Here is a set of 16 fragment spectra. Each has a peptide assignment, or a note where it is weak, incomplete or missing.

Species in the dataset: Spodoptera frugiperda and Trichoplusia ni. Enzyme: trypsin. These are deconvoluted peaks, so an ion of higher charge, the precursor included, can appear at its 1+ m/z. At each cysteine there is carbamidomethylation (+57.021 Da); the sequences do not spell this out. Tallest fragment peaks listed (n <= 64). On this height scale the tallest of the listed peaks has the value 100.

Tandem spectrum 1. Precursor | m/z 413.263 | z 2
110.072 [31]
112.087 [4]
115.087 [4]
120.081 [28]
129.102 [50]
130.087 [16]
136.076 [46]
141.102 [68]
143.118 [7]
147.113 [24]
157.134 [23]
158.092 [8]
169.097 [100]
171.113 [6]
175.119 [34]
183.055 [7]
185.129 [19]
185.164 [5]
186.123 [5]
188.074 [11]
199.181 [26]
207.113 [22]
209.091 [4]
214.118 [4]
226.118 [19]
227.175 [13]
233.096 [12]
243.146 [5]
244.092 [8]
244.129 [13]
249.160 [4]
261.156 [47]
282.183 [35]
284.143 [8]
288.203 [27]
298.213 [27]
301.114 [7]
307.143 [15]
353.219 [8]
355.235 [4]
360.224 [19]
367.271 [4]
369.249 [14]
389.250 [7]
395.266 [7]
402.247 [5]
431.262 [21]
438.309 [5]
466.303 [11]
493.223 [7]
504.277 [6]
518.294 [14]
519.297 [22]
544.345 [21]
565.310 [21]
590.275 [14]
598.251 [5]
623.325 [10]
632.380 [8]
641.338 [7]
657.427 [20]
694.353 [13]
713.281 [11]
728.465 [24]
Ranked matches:
1) PAILAVNK (95%)
Elemental formula: C38H68N10O10; Share of listed intensity explained: 48%; Backbone bonds with an ion: 7 of 7; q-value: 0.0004
Peak identities: {"129.10": "y1-H2O", "130.09": "y1-NH3", "141.10": "a2", "147.11": "y1", "169.10": "b2", "243.15": "y2-H2O", "244.13": "y2-NH3", "261.16": "y2", "282.18": "b3", "298.21": "int(AIL)", "360.22": "y3", "367.27": "a4", "369.25": "int(AILA)", "395.27": "b4", "431.26": "y4", "438.31": "a5", "466.30": "b5", "544.35": "y5", "657.43": "y6", "728.47": "y7"}

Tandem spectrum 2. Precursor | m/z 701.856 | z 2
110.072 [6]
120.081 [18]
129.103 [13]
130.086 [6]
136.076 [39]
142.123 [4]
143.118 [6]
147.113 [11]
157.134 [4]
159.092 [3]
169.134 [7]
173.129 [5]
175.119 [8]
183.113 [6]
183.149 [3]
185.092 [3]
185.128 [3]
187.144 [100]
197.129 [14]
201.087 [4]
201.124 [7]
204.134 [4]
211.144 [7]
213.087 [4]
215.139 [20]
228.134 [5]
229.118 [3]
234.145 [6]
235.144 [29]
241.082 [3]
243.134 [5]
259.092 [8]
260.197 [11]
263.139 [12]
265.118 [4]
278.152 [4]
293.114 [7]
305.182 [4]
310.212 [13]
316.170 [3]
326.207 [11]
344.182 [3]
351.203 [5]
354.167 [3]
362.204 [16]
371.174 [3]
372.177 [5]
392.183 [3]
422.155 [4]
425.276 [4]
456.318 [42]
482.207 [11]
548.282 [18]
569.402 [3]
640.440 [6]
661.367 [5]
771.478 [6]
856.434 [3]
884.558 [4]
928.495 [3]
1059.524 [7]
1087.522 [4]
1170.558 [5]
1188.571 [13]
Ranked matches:
1) TIEMD[-18.0106]GLLWGASK (85%)
Elemental formula: C63H99N15O19S; Share of listed intensity explained: 41%; Backbone bonds with an ion: 9 of 12; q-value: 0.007
Peak identities: {"129.10": "y1-H2O", "130.09": "y1-NH3", "147.11": "y1", "159.09": "imm W", "187.14": "a2", "197.13": "b2-H2O", "215.14": "b2", "234.15": "y2", "305.18": "y3", "344.18": "b3", "362.20": "y4", "548.28": "y5", "661.37": "y6", "928.50": "y9", "1059.52": "y10", "1170.56": "y11-H2O", "1188.57": "y11"}

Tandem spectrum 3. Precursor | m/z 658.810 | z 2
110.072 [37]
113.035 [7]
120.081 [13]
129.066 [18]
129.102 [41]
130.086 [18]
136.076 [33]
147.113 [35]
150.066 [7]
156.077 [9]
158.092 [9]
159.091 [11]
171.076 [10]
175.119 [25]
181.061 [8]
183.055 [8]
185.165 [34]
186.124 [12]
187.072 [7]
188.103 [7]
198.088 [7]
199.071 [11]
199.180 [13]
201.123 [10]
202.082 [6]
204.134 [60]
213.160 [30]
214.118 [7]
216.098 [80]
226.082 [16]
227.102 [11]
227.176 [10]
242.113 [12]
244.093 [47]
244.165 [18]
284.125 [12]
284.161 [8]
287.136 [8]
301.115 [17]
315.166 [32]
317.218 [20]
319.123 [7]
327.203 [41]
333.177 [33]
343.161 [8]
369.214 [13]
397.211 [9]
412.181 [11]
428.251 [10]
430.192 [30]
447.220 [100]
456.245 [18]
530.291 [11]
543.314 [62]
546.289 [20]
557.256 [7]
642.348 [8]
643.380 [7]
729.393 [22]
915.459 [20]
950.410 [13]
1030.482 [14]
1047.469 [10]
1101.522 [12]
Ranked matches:
1) TNADGEWPEGIK (98%)
Elemental formula: C57H85N15O21; Share of listed intensity explained: 37%; Backbone bonds with an ion: 7 of 11; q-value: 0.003
Peak identities: {"129.10": "y1-H2O", "130.09": "y1-NH3", "147.11": "y1", "159.09": "imm W", "188.10": "a2", "198.09": "b2-H2O", "199.07": "b2-NH3", "216.10": "b2", "244.09": "int(ADG)", "284.13": "int(PEG)", "287.14": "b3", "301.12": "int(NAD)", "317.22": "y3", "397.21": "int(PEGI)", "428.25": "y4-H2O", "543.31": "y5", "729.39": "y6", "915.46": "y8", "1030.48": "y9", "1101.52": "y10"}

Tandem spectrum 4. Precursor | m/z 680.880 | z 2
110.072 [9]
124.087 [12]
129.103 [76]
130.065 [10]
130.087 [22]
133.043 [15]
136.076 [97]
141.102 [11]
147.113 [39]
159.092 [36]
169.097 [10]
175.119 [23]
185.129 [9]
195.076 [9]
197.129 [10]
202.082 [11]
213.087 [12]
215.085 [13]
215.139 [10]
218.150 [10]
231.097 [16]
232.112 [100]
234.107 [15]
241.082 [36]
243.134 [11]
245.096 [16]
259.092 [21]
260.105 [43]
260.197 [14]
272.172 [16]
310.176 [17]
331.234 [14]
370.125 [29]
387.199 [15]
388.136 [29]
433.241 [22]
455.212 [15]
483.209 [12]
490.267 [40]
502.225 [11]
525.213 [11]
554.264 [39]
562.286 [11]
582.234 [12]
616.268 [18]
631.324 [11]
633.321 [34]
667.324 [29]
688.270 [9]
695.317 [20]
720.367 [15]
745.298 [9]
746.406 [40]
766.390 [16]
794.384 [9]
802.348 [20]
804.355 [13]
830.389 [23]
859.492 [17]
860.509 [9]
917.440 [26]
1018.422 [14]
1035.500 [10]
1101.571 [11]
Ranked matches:
1) KLCDTGELIAIK (80%)
Peak identities: {"129.10": "y1-H2O", "130.09": "y1-NH3", "133.04": "imm C(cam)", "147.11": "y1", "260.20": "y2", "331.23": "y3", "804.36": "b7", "917.44": "b8", "1101.57": "b10"}

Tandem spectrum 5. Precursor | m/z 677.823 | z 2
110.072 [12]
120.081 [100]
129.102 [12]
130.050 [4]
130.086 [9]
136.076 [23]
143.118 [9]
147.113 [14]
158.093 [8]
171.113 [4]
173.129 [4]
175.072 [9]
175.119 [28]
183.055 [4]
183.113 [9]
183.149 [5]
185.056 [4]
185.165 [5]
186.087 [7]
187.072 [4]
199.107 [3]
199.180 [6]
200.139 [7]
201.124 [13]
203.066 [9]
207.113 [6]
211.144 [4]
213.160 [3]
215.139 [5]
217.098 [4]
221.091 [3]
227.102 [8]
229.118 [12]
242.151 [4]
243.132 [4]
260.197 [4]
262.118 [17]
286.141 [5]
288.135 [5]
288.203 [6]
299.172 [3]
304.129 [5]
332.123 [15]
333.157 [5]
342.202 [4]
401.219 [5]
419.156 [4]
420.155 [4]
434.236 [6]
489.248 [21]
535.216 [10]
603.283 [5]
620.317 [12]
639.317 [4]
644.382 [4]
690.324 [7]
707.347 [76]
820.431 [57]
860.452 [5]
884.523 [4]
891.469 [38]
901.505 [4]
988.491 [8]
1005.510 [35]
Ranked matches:
1) DSFNALSNW[+31.9898]LR (90%)
Elemental formula: C59H87N17O20; Share of listed intensity explained: 69%; Backbone bonds with an ion: 8 of 10; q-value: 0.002
Peak identities: {"120.08": "imm F", "158.09": "y1-NH3", "173.13": "int(LS-CO)", "175.07": "a2", "175.12": "y1", "183.11": "int(LS-H2O)", "185.06": "b2-H2O", "186.09": "int(NA)", "201.12": "int(LS)", "203.07": "b2", "262.12": "int(FN)", "288.20": "y2", "299.17": "int(NAL)", "332.12": "b3-H2O", "333.16": "int(FNA)", "420.16": "int(SNW[+31.9898])", "489.25": "y3-NH3", "535.22": "b5", "603.28": "y4-NH3", "620.32": "y4", "690.32": "y5-NH3", "707.35": "y5", "820.43": "y6", "891.47": "y7", "988.49": "y8-NH3", "1005.51": "y8"}

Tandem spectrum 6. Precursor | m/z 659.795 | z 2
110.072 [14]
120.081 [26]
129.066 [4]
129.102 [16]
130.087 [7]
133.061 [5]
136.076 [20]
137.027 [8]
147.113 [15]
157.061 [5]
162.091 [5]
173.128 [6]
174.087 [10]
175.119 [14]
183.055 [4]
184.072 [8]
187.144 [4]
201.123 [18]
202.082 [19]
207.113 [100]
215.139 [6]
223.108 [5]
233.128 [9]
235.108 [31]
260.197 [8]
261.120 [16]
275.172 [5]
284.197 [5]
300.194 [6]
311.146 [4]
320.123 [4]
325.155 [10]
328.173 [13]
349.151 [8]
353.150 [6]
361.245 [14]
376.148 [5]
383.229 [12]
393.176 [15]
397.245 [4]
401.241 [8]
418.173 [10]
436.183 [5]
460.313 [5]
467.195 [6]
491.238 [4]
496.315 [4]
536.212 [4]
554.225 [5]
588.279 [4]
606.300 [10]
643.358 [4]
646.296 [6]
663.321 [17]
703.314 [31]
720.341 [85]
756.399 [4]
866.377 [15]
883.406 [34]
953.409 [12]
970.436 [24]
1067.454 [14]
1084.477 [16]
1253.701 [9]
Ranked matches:
1) SFNSYGGGRPYN (99%)
Elemental formula: C58H79N17O19; Share of listed intensity explained: 65%; Backbone bonds with an ion: 8 of 11; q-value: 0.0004
Peak identities: {"120.08": "imm F", "133.06": "y1", "136.08": "imm Y", "174.09": "int(NS-CO)", "184.07": "int(NS-H2O)", "202.08": "int(NS)", "207.11": "a2", "235.11": "b2", "328.17": "int(GGGR)", "349.15": "b3", "376.15": "y3-NH3", "393.18": "y3", "418.17": "b4-H2O", "436.18": "b4", "606.30": "y5", "646.30": "y6-NH3", "663.32": "y6", "703.31": "y7-NH3", "720.34": "y7", "866.38": "y8-NH3", "883.41": "y8", "953.41": "y9-NH3", "970.44": "y9", "1067.45": "y10-NH3", "1084.48": "y10"}

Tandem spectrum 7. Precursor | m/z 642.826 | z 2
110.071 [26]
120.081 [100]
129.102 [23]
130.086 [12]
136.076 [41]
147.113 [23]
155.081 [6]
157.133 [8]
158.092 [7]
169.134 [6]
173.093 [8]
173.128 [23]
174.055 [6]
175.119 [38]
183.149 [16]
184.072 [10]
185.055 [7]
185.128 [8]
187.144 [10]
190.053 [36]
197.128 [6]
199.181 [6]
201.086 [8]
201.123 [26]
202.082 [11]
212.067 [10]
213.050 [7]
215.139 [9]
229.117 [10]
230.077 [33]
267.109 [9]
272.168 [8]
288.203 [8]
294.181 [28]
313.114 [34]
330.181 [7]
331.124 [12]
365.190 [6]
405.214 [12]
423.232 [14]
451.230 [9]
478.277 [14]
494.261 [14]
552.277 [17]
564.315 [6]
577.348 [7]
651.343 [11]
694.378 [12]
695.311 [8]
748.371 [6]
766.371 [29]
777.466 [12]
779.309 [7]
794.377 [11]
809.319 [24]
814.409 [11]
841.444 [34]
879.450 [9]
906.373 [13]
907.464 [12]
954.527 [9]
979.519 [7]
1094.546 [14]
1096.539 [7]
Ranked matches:
1) NDTIFSLAEFK (99%)
Elemental formula: C59H89N13O19; Share of listed intensity explained: 38%; Backbone bonds with an ion: 7 of 10; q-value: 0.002
Peak identities: {"120.08": "imm F", "129.10": "y1-H2O", "130.09": "y1-NH3", "147.11": "y1", "202.08": "a2", "212.07": "b2-H2O", "213.05": "b2-NH3", "230.08": "b2", "294.18": "y2", "313.11": "b3-H2O", "331.12": "b3", "405.21": "y3-H2O", "494.26": "y4", "694.38": "y6", "841.44": "y7", "954.53": "y8"}

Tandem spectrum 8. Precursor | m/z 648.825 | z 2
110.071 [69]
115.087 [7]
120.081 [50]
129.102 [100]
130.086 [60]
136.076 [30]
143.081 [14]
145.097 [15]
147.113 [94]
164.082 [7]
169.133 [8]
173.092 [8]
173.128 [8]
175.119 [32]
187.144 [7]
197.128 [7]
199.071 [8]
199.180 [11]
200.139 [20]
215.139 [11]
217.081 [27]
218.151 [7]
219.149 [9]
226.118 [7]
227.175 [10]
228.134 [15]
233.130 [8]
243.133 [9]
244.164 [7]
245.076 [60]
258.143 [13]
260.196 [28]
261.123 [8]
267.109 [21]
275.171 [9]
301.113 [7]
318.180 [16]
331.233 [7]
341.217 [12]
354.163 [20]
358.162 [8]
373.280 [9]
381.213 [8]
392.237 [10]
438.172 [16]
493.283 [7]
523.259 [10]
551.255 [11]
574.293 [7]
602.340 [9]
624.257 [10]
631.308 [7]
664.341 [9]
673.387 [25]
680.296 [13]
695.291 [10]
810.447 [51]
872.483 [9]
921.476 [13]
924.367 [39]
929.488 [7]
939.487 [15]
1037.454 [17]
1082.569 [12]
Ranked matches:
1) N[+0.9840]ELEHANDLLK (99%)
Elemental formula: C55H89N15O21; Share of listed intensity explained: 60%; Backbone bonds with an ion: 8 of 10; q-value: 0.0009
Peak identities: {"110.07": "imm H", "129.10": "y1-H2O", "130.09": "y1-NH3", "147.11": "y1", "199.18": "int(LL-CO)", "215.14": "int(EL-CO)", "217.08": "a2", "227.18": "int(LL)", "243.13": "int(EL)", "245.08": "b2", "260.20": "y2", "267.11": "int(EH)", "301.11": "int(AND)", "358.16": "b3", "373.28": "y3", "438.17": "int(HAND)", "624.26": "b5", "673.39": "y6", "695.29": "b6", "810.45": "y7", "921.48": "y8-H2O", "924.37": "b8", "939.49": "y8", "1037.45": "b9"}

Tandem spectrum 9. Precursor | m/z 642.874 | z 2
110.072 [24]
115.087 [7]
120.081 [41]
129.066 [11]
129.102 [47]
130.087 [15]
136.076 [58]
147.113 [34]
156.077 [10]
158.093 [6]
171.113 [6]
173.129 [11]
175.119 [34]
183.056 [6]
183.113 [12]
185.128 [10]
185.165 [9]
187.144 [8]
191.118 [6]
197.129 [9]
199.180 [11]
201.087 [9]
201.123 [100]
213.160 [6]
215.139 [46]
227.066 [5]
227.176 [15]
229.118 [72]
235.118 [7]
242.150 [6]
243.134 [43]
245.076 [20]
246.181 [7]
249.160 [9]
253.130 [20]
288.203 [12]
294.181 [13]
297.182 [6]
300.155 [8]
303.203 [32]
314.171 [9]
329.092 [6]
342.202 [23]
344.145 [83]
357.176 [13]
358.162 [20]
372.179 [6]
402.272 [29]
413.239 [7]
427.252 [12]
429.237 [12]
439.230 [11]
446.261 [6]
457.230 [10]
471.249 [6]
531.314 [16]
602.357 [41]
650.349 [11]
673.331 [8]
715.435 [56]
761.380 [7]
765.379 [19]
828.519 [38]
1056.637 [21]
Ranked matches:
1) VEDLLIAEVGVK (99%)
Elemental formula: C58H101N13O19; Share of listed intensity explained: 61%; Backbone bonds with an ion: 10 of 11; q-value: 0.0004
Peak identities: {"129.10": "y1-H2O", "130.09": "y1-NH3", "147.11": "y1", "185.13": "int(IA)", "199.18": "int(LL-CO)", "201.09": "int(AE)", "201.12": "a2", "227.07": "int(ED-H2O)", "227.18": "int(LL)", "229.12": "b2", "245.08": "int(ED)", "246.18": "y2", "300.16": "int(AEV)", "303.20": "y3", "314.17": "int(IAE)", "342.20": "int(DLL)", "344.15": "b3", "357.18": "int(AEVG)", "358.16": "int(EDL)", "402.27": "y4", "413.24": "int(IAEV)", "427.25": "int(LIAE)", "429.24": "a4", "457.23": "b4", "531.31": "y5", "602.36": "y6", "715.44": "y7", "828.52": "y8", "1056.64": "y10"}

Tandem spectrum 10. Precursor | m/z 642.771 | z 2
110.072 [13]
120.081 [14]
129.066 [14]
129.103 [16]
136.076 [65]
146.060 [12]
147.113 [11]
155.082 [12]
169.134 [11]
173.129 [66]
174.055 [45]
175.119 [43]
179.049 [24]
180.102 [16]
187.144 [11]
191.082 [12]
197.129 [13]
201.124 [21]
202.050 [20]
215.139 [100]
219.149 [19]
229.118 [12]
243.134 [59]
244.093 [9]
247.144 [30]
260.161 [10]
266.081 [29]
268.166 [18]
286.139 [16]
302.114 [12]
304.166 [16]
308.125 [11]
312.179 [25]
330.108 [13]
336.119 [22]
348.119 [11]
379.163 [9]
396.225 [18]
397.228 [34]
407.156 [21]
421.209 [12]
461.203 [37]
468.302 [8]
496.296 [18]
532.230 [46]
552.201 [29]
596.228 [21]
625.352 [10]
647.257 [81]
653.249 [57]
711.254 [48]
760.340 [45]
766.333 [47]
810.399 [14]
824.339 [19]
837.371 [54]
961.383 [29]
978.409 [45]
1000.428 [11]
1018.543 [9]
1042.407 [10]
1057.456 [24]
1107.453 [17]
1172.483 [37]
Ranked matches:
1) LEW[+31.9898]IDCNM[+15.9949]R (90%)
Elemental formula: C52H81N15O19S2; Share of listed intensity explained: 34%; Backbone bonds with an ion: 5 of 8; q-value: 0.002
Peak identities: {"175.12": "y1", "215.14": "a2", "243.13": "b2", "461.20": "b3", "532.23": "y4-CH4SO", "596.23": "y4", "647.26": "y5-CH4SO", "711.25": "y5", "760.34": "y6-CH4SO", "824.34": "y6", "978.41": "y7-CH4SO", "1042.41": "y7", "1107.45": "y8-CH4SO"}

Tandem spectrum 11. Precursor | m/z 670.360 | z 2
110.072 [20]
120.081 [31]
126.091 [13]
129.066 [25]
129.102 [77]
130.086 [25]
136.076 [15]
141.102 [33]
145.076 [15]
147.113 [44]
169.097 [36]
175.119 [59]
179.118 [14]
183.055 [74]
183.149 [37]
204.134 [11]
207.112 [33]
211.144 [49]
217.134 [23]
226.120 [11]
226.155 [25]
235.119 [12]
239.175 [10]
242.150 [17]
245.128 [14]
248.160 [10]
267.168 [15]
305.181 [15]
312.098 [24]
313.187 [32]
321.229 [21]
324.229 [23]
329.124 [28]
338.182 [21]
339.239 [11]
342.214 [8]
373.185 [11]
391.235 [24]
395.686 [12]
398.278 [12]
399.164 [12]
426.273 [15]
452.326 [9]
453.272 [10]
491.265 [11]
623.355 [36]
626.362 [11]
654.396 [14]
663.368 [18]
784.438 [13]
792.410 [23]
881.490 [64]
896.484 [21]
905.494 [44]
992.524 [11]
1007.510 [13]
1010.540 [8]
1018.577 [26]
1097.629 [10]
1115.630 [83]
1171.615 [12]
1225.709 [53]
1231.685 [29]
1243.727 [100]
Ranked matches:
1) APFQATTPHELK (45%)
Peak identities: {"110.07": "imm H", "120.08": "imm F", "129.10": "y1-H2O", "130.09": "y1-NH3", "141.10": "a2", "147.11": "y1", "169.10": "b2", "623.36": "y5", "896.48": "y8", "1007.51": "y9-NH3", "1171.62": "y10"}

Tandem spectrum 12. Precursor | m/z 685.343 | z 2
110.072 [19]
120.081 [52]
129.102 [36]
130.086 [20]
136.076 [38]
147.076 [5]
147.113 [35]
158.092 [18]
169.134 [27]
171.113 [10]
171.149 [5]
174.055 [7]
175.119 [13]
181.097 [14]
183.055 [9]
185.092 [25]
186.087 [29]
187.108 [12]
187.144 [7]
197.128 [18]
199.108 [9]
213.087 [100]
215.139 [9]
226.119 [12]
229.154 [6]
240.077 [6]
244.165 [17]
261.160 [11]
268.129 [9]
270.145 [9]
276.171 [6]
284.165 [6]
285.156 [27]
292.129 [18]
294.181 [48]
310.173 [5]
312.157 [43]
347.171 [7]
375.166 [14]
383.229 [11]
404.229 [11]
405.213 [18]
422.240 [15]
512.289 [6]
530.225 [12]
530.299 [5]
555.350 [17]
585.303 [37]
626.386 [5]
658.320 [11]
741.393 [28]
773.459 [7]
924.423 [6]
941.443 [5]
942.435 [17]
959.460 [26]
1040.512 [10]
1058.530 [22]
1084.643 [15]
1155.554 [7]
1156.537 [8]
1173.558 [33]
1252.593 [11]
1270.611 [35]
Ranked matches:
1) VPDVW[+31.9898]GVYQFK (90%)
Elemental formula: C66H92N14O18; Share of listed intensity explained: 67%; Backbone bonds with an ion: 9 of 10; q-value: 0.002
Peak identities: {"120.08": "imm F", "129.10": "y1-H2O", "130.09": "y1-NH3", "136.08": "imm Y", "147.11": "y1", "169.13": "a2", "185.09": "int(PD-CO)", "197.13": "b2", "213.09": "int(PD)", "276.17": "y2-H2O", "292.13": "int(YQ)", "294.18": "y2", "312.16": "b3", "375.17": "int(VW[+31.9898]G)", "404.23": "y3-H2O", "405.21": "y3-NH3", "422.24": "y3", "530.23": "int(PDVW[+31.9898])", "585.30": "y4", "741.39": "y6", "942.44": "y7-NH3", "959.46": "y7", "1058.53": "y8", "1155.55": "y9-H2O", "1156.54": "y9-NH3", "1173.56": "y9", "1252.59": "y10-H2O", "1270.61": "y10"}

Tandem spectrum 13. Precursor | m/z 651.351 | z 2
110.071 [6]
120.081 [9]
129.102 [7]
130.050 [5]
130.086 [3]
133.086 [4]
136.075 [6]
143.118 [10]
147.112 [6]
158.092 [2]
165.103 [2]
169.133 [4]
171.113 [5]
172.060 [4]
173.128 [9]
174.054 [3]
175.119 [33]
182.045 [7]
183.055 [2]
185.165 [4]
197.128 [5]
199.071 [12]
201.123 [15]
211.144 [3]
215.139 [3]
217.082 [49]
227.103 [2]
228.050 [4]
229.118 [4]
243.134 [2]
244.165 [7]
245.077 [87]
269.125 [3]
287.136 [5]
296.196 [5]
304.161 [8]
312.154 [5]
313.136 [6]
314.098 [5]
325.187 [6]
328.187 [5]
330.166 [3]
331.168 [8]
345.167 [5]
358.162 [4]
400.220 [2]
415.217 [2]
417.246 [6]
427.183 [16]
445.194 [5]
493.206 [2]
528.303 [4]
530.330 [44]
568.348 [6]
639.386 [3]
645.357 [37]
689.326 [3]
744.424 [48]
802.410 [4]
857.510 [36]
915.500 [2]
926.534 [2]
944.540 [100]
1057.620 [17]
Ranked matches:
1) N[+0.9840]EISLVDLIER (95%)
Elemental formula: C56H96N14O21; Share of listed intensity explained: 75%; Backbone bonds with an ion: 9 of 10; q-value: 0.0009
Peak identities: {"158.09": "y1-NH3", "173.13": "int(IS-CO)", "175.12": "y1", "201.12": "int(IS)", "215.14": "int(EI-CO)", "217.08": "a2", "228.05": "b2-NH3", "229.12": "int(DL)", "243.13": "int(EI)", "245.08": "b2", "287.14": "y2-NH3", "304.16": "y2", "328.19": "int(LVD)", "330.17": "a3", "358.16": "b3", "400.22": "y3-NH3", "415.22": "int(SLVD)", "417.25": "y3", "427.18": "b4-H2O", "445.19": "b4", "530.33": "y4", "645.36": "y5", "744.42": "y6", "857.51": "y7", "926.53": "y8-H2O", "944.54": "y8", "1057.62": "y9"}

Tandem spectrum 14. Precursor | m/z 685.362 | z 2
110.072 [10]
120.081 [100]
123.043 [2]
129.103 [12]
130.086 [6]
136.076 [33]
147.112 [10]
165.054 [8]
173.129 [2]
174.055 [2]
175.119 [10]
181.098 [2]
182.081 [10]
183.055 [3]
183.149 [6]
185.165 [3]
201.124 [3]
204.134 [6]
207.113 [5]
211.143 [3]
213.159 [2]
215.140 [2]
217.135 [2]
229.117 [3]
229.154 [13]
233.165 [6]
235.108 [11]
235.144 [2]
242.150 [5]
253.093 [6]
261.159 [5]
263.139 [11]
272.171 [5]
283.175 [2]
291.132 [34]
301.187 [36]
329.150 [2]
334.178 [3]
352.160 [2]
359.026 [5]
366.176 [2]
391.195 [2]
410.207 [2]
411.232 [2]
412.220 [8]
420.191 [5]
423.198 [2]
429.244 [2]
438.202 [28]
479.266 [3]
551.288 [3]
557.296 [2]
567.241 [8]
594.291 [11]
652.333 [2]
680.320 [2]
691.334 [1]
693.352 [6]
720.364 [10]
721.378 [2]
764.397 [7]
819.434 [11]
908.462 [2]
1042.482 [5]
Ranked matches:
1) [+27.9949]-YVFLVYQQPGK (85%)
Elemental formula: C67H96N14O17; Share of listed intensity explained: 66%; Backbone bonds with an ion: 9 of 10; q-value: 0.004
Peak identities: {"120.08": "imm F", "129.10": "y1-H2O", "130.09": "y1-NH3", "136.08": "imm Y", "147.11": "y1", "185.17": "int(LV-CO)", "204.13": "y2", "213.16": "int(LV)", "233.17": "int(FL-CO)", "261.16": "int(FL)", "263.14": "a2", "283.18": "y3-H2O", "291.13": "b2", "301.19": "y3", "391.20": "int(VYQ)", "410.21": "a3", "411.23": "y4-H2O", "412.22": "y4-NH3", "420.19": "b3-H2O", "429.24": "y4", "438.20": "b3", "551.29": "b4", "557.30": "y5", "720.36": "y6", "819.43": "y7"}

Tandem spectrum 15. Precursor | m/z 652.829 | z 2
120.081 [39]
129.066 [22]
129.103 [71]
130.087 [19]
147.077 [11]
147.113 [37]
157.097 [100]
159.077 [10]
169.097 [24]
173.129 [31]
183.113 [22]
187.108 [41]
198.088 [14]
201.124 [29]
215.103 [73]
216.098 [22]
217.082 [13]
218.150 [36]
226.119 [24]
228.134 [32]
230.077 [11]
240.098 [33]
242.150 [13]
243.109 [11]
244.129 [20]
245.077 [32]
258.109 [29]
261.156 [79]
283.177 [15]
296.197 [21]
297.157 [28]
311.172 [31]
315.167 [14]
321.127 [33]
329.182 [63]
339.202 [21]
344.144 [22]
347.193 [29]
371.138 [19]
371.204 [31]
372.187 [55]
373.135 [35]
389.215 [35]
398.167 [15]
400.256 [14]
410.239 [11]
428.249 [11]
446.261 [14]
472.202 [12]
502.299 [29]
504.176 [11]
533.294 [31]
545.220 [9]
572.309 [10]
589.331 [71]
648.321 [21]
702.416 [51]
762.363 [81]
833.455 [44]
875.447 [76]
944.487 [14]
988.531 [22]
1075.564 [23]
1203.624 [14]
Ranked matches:
1) VDEQMLSIQNK (99%)
Elemental formula: C54H93N15O20S; Share of listed intensity explained: 44%; Backbone bonds with an ion: 9 of 10; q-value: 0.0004
Peak identities: {"129.10": "y1-H2O", "130.09": "y1-NH3", "147.11": "y1", "187.11": "a2", "215.10": "b2", "244.13": "y2-NH3", "261.16": "y2", "311.17": "int(SIQ-H2O)", "329.18": "int(SIQ)", "344.14": "b3", "371.20": "y3-H2O", "372.19": "y3-NH3", "373.14": "int(DEQ)", "389.22": "y3", "472.20": "b4", "502.30": "y4", "504.18": "int(DEQM)", "572.31": "y5-NH3", "589.33": "y5", "702.42": "y6", "833.46": "y7", "944.49": "y8-NH3"}

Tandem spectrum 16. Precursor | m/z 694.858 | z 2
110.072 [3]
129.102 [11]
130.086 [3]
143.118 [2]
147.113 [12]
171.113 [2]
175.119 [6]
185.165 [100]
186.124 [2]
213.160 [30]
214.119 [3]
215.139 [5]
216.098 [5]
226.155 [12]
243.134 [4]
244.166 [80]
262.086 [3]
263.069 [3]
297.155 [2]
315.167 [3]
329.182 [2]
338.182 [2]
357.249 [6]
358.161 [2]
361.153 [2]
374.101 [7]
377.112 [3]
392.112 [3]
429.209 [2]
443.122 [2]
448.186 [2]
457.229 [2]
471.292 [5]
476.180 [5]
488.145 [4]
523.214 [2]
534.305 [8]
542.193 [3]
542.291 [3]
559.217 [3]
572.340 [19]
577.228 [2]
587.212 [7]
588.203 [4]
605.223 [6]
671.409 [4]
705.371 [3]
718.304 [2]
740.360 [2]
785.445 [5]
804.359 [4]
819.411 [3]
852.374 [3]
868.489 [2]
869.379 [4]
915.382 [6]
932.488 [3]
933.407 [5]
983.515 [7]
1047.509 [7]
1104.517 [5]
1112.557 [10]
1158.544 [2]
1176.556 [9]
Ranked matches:
1) VIEDM[+15.9949]NVTNIPK (99%)
Elemental formula: C59H101N15O21S; Share of listed intensity explained: 80%; Backbone bonds with an ion: 10 of 11; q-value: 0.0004
Peak identities: {"129.10": "y1-H2O", "130.09": "y1-NH3", "147.11": "y1", "185.17": "a2", "186.12": "int(NV-CO)", "213.16": "b2", "214.12": "int(NV)", "215.14": "int(IE-CO)", "216.10": "int(TN)", "226.16": "y2-H2O", "243.13": "int(IE)", "244.17": "y2", "262.09": "int(M[+15.9949]N)", "263.07": "int(DM[+15.9949])", "297.16": "int(NVT-H2O)", "315.17": "int(NVT)", "329.18": "int(TNI)", "357.25": "y3", "358.16": "int(IED)", "361.15": "int(M[+15.9949]NV)", "374.10": "int(EDM[+15.9949]-H2O)", "377.11": "int(DM[+15.9949]N)", "392.11": "int(EDM[+15.9949])", "429.21": "int(NVTN)", "457.23": "b4", "471.29": "y4", "476.18": "int(DM[+15.9949]NV)", "572.34": "y5", "671.41": "y6", "718.30": "b6", "785.45": "y7", "868.49": "y8-CH4SO", "932.49": "y8", "983.52": "y9-CH4SO", "1047.51": "y9", "1112.56": "y10-CH4SO", "1158.54": "y10-H2O", "1176.56": "y10"}